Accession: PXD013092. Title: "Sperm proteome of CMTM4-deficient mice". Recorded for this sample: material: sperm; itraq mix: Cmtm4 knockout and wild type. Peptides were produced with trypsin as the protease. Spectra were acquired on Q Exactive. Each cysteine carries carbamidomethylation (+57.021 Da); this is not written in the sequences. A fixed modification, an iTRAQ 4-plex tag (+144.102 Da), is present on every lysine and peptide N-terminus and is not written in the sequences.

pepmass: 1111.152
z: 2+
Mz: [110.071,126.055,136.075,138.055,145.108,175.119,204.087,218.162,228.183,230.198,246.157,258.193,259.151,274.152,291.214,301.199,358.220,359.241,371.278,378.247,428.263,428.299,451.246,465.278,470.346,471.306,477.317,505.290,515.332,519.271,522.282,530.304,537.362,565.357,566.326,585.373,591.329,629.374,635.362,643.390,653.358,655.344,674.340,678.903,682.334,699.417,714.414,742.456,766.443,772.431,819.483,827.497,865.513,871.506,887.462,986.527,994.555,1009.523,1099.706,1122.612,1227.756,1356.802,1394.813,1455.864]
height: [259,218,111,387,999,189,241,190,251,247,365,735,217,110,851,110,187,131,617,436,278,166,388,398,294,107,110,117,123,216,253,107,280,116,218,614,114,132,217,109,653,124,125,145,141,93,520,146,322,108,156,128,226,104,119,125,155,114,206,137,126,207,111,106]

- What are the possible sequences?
  IIVDELKQEVISTSSK
Conf.: 99%

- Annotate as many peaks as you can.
  - 145.11: cleaved tag
- 291.21: y1+
- 258.19: b1+
- 653.36: y5+
- 371.28: b2+
- 585.37: b4+
- 714.41: b5+
- 378.25: y2+
- 465.28: y3+
- 766.44: y6+
- 470.35: b3+
- 230.20: a1+
- 865.51: y7+
- 566.33: y4+
- 1356.80: b9+
- 1099.71: b7+
- 819.48: b12-H2O++
- 994.56: y8+
- 678.90: b9++
- 1122.61: y9+
- 629.37: int(KQEV)
- 827.50: b6+
- 1227.76: b8+
- 515.33: int(ELK)
- 1394.81: y10+
- 643.39: int(ELKQ)
- 530.30: int(KQE)
- 1455.86: b10+

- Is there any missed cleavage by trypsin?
  Yes: after K7 (1 in all).

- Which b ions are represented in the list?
  b1, b2, b3, b4, b5, b6, b7, b8, b9 and b10.

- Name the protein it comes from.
  Small ribosomal subunit protein RACK1 (Rack1, P68040), residues 265 to 280.